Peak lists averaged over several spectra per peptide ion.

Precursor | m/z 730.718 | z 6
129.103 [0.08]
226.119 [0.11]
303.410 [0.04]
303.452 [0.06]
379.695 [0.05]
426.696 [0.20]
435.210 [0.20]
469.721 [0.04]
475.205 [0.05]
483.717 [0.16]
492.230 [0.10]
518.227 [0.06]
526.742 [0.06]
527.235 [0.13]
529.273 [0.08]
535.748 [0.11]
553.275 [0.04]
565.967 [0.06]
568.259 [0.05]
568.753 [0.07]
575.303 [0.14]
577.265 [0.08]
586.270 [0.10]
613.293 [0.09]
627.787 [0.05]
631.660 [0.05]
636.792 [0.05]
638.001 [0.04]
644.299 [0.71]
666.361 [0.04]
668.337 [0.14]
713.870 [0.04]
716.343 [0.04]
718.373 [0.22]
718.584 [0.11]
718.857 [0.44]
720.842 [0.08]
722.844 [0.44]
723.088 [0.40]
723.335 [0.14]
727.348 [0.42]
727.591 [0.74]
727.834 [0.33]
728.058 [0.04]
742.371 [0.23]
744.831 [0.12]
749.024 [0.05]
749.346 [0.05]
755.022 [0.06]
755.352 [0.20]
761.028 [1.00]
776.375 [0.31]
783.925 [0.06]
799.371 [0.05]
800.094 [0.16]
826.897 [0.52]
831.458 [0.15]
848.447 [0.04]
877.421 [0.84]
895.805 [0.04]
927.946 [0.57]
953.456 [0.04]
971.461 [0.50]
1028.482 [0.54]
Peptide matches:
- RDVKPVESRPASPFENTAPARPTSSTATAATSKPVTSVASGPR (weak)
Explained peaks: y25 3+ at 800.094, b14 2+ at 783.925, b15 2+ at 848.447, b15 3+ at 565.967

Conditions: The sample analysed here came from Escherichia coli. Fragmentation by HCD.